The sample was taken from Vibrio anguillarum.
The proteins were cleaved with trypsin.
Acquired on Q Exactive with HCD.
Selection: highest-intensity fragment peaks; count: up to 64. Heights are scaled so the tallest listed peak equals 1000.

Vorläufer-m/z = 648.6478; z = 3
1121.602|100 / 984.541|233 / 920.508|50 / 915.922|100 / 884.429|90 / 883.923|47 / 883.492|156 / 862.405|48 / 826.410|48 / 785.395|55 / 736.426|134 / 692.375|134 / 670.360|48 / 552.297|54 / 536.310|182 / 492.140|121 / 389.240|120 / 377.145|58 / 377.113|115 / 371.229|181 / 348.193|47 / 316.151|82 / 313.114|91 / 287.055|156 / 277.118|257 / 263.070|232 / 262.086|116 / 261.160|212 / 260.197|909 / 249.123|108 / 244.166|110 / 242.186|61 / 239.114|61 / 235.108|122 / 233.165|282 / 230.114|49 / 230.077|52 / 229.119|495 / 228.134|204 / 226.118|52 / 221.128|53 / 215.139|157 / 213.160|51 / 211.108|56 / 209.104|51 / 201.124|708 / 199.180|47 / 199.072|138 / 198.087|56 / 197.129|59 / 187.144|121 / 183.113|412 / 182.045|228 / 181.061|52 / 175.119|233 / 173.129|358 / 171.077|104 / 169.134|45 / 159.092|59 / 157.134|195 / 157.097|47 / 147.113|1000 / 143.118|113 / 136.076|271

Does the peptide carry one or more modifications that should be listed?
Yes, this peptide carries oxidation on M3.

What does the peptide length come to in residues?
The peptide has 16 residues.

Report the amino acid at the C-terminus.
Lysine, i.e. K.

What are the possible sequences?
LDM[+15.9949]NDFAHTFSLFEIK
Confidence: secure, 99%

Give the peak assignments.
y1 at 147.11, y2 at 260.20, a2 at 201.12, b2 at 229.12, int. LF-CO at 233.17, int. FE at 277.12, y8 at 984.54, int. DM[+15.9949] at 263.07, int. LF at 261.16, y4 at 536.31, y3-H2O at 371.23, y7 at 883.49, y6 at 736.43, int. FS at 235.11, int. DM[+15.9949]ND at 492.14, y3 at 389.24, int. M[+15.9949]N at 262.09, int. DM[+15.9949]N at 377.11, int. TF at 249.12, y15++ at 915.92, y9 at 1121.60, y15-CH4SO++ M+1 at 884.43, int. HT at 239.11, y2-H2O at 242.19, int. NDF at 377.15, b2-H2O at 211.11, y9-H2O++ at 552.30, int. TF-CO at 221.13, int. ND at 230.08, int. AH at 209.10, y11++ at 670.36, y15-CH4SO++ at 883.92, int. FSL at 348.19

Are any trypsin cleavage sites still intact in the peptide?
No missed sites.

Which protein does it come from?
TonB-dependent receptor (EAY07_17695, A0AAW4ADP1), residues 545 to 560 (shared; other genes: 2).

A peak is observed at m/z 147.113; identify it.
The annotation at m/z 147.113 is y1, which stands for the last residue (K), charge 1+.